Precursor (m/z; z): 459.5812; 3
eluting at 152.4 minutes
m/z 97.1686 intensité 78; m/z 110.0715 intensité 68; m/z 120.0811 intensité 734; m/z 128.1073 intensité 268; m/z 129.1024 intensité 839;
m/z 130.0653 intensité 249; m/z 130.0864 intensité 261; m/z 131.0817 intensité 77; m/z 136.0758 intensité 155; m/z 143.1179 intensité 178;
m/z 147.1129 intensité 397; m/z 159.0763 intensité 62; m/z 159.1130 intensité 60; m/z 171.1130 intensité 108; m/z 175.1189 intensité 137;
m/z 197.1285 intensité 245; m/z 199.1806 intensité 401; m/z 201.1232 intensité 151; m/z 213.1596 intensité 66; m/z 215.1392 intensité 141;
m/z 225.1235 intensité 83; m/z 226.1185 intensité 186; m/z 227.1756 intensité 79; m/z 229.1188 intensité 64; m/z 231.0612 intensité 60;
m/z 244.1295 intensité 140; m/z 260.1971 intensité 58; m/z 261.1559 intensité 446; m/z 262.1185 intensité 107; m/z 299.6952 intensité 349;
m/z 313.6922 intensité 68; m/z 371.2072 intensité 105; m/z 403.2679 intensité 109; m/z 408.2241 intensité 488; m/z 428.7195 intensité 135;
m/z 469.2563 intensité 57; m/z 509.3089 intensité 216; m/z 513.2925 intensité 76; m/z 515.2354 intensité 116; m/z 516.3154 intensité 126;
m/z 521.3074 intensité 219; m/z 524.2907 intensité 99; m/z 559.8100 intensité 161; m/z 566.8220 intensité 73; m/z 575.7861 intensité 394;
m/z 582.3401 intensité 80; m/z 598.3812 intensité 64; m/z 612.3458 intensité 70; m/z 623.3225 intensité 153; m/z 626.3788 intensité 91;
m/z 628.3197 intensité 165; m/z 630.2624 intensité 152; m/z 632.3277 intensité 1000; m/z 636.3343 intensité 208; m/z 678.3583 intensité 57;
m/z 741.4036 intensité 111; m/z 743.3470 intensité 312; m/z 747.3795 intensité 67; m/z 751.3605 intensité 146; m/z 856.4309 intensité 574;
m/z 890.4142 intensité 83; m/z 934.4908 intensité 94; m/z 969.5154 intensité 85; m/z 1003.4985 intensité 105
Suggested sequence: IIRGWDDLFNK (secure, 99%)
PTMs: none | Formula: C64H97N17O17 | Backbone bonds with an ion: 8 of 10 | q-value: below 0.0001 | Species: Drosophila melanogaster
Assigned peaks:
120.0811 → Imm-F
129.1024 → y(1)-H2O
130.0864 → y(1)-NH3
131.0817 → y(2) 2+
147.1129 → y(1)
199.1806 → a(2)
201.1232 → internal DL-CO
227.1756 → b(2)
229.1188 → internal DL
231.0612 → internal DD
244.1295 → y(2)-NH3
261.1559 → y(2)
262.1185 → internal FN
313.6922 → b(5) 2+
371.2072 → b(6) 2+
408.2241 → y(3)
428.7195 → b(7) 2+
513.2925 → internal IRGW
515.2354 → internal RGWD
521.3074 → y(4)
575.7861 → y(9) 2+
598.3812 → a(5)
623.3225 → y(10)-H2O 2+
626.3788 → b(5)
632.3277 → y(10) 2+
636.3343 → y(5)
741.4036 → b(6)
751.3605 → y(6)
856.4309 → b(7)
969.5154 → b(8)

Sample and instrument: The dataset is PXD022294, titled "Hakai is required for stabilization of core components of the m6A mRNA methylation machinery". Species of origin: Drosophila melanogaster. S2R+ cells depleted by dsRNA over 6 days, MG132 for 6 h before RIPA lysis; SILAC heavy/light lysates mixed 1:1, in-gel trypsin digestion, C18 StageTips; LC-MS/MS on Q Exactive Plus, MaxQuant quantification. Sample conditions: strain: S2R+; material: cells; genotype: control knockdown (lacZ dsRNA). Protein digestion was performed with trypsin. Which instrument and fragmentation? Q Exactive Plus and HCD.